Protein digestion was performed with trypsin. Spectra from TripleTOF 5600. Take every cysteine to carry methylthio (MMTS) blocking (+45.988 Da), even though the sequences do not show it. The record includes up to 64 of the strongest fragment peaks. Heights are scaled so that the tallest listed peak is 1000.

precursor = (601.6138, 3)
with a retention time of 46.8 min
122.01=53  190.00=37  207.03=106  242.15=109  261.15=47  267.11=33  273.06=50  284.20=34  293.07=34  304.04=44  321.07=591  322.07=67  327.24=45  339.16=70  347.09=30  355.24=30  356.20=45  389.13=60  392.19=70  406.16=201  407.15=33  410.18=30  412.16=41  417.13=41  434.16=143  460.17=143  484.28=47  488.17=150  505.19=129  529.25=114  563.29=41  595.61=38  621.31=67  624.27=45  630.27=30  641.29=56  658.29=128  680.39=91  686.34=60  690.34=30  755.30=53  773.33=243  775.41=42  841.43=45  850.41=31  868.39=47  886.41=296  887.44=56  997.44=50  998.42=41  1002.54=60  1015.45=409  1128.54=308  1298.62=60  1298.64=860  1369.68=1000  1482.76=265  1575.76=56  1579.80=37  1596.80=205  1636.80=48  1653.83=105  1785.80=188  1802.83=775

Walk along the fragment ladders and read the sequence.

The precursor ion at m/z 601.6138 carries charge 3+, so its neutral mass is 1801.820 Da.

Take water plus a proton (19.018) as the start and read the y series from the C-terminus:
y2 261.15: +242.13 = a gap that may be E + L/I, or K + N (this step gives no order)
y3 392.19: +131.04 = M
y4 529.25: +137.06 = H
y5 658.29: +129.04 = E
y6 773.33: +115.04 = D
y7 886.41: +113.08 = L/I
y8 1015.45: +129.04 = E
y9 1128.54: +113.09 = L/I
y11 1298.64: +170.10 = a gap that may be A + V, or G + L/I (this step gives no order)
y12 1369.68: +71.04 = A
y13 1482.76: +113.08 = L/I
y14 1596.80: +114.04 = N
y15 1653.83: +57.03 = G
What is left from the last y ion to MH+: 149.00 = C(+45.99)

b ladder, starting at 1.007 for a proton, read from the N-terminus:
b2 207.03: +206.02 = a gap that may be C(+45.99) + G (this step gives no order)
b3 321.07: +114.04 = N
b4 434.16: +113.09 = L/I
b5 505.19: +71.03 = A

These singly charged ions give only part of the sequence: CGNLA[170.10]LELDEHM[242.13]. I and L are not distinguished.

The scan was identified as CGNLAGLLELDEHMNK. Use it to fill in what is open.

Gap 170.10 -> GL (170.106)
Gap 242.13 -> NK (242.138)
Its calculated mass is 1801.816 Da, and the precursor gives 1801.820.

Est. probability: 99%
Interpreted peaks:
122.01 → a(1)
207.03 → b(2)
242.15 → int. LAG
261.15 → y(2)
267.11 → int. EH
284.20 → int. GLL
293.07 → a(3)
304.04 → b(3)-NH3
321.07 → b(3)
355.24 → int. LAGL
392.19 → y(3)
406.16 → a(4)
417.13 → b(4)-NH3
434.16 → b(4)
488.17 → b(5)-NH3
505.19 → b(5)
529.25 → y(4)
595.61 → parent-H2O+++
621.31 → y(10)++
641.29 → y(5)-NH3
658.29 → y(5)
755.30 → y(6)-H2O
773.33 → y(6)
868.39 → y(7)-H2O
886.41 → y(7)
997.44 → y(8)-H2O
998.42 → y(8)-NH3
1015.45 → y(8)
1128.54 → y(9)
1298.64 → y(11)
1369.68 → y(12)
1482.76 → y(13)
1579.80 → y(14)-NH3
1596.80 → y(14)
1636.80 → y(15)-NH3
1653.83 → y(15)
1802.83 → parent